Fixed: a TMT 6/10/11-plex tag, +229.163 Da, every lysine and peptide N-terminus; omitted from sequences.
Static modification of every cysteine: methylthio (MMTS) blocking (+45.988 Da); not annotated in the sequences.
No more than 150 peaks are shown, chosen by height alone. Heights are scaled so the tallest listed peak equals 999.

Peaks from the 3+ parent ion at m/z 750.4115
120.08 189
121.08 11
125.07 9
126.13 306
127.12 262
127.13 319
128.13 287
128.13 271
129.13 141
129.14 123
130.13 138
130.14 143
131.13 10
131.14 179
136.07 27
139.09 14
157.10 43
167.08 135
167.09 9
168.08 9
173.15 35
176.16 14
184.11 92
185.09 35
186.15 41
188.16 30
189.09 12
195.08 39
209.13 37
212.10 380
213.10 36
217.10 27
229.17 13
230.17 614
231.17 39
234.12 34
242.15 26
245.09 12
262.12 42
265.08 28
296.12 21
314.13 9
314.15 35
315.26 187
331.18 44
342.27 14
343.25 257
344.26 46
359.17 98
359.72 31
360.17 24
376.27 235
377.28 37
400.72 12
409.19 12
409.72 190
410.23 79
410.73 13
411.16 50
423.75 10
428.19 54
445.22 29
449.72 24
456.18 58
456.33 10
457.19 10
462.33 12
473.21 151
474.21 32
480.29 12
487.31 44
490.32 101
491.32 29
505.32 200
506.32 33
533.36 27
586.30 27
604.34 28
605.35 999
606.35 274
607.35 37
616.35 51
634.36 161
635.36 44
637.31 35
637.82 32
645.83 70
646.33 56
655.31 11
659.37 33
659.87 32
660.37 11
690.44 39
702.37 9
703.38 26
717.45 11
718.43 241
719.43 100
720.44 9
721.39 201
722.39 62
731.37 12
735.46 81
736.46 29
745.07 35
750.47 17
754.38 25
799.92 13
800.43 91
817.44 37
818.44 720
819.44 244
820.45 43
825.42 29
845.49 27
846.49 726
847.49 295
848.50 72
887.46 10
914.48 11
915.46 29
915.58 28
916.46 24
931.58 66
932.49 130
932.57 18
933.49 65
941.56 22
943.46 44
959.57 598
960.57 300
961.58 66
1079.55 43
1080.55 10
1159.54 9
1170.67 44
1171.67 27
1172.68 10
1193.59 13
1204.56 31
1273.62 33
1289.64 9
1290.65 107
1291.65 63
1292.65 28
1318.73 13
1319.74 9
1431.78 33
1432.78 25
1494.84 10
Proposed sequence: IFDLQLPNFNPSEEK
Confidence: 99%
Other possibilities: none in contention
Share of listed intensity explained: 90%
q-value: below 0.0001
Ion assignments: 376.27 (y1+); 505.32 (y2+); 634.36 (y3+); 721.39 (y4+); 818.44 (y5+); 409.72 (y5++); 932.49 (y6+); 1079.55 (y7+); 1193.59 (y8+); 1290.65 (y9+); 645.83 (y9++); 702.37 (y10++); 343.25 (b1+); 490.32 (b2+); 605.35 (b3+); 718.43 (b4+); 846.49 (b5+); 959.57 (b6+); 1170.67 (b8+); 1431.78 (b10+); 487.31 (y2-H2O+); 616.35 (y3-H2O+); 703.38 (y4-H2O+); 800.43 (y5-H2O+); 400.72 (y5-H2O++); 914.48 (y6-H2O+); 915.46 (y6-NH3+); 1273.62 (y9-NH3+); 637.31 (y9-NH3++); 941.56 (b6-H2O+); 315.26 (a1+); 462.33 (a2+); 690.44 (a4+); 931.58 (a6+); 157.10 (internal-PS-CO); 167.08 (internal-PS-H2O); 184.11 (internal-PN-CO); 185.09 (internal-PS); 212.10 (internal-PN); 234.12 (internal-NF-CO); 242.15 (internal-LQ); 262.12 (internal-NF); 296.12 (internal-PSE-H2O); 314.13 (internal-PSE); 359.17 (internal-PNF); 473.21 (internal-PNFN); 120.08 (imm. F); 230.17 (whole tag); 126.13 (reporter ion); 127.12 (reporter ion); 127.13 (reporter ion); 128.13 (reporter ion); 128.13 (reporter ion); 129.13 (reporter ion); 129.14 (reporter ion); 130.13 (reporter ion); 130.14 (reporter ion); 131.13 (reporter ion); 131.14 (reporter ion); 121.08 (imm. F 13C); 168.08 (internal-PS-H2O 13C); 213.10 (internal-PN 13C); 231.17 (whole tag 13C); 344.26 (b1+ 13C); 360.17 (internal-PNF 13C); 377.28 (y1+ 13C); 410.23 (y5++ 13C); 410.73 (y5++ 13C2); 474.21 (internal-PNFN 13C); 491.32 (b2+ 13C); 506.32 (y2+ 13C); 606.35 (b3+ 13C); 607.35 (b3+ 13C2); 635.36 (y3+ 13C); 637.82 (y9-NH3++ 13C); 646.33 (y9++ 13C); 719.43 (b4+ 13C); 722.39 (y4+ 13C); 819.44 (y5+ 13C); 820.45 (y5+ 13C2); 847.49 (b5+ 13C); 848.50 (b5+ 13C2); 916.46 (y6-NH3+ 13C); 932.57 (a6+ 13C); 933.49 (y6+ 13C); 960.57 (b6+ 13C); 961.58 (b6+ 13C2); 1080.55 (y7+ 13C); 1171.67 (b8+ 13C); 1172.68 (b8+ 13C2); 1291.65 (y9+ 13C); 1292.65 (y9+ 13C2); 1432.78 (b10+ 13C)

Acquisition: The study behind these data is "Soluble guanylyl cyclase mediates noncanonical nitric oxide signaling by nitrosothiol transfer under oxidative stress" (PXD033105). Species in the dataset: Mus musculus and Rattus norvegicus. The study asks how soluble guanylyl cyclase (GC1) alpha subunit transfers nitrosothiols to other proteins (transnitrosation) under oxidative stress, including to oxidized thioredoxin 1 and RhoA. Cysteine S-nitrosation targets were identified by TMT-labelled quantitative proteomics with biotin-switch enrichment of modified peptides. Peptides were produced with trypsin as the protease. Run on Q Exactive HF.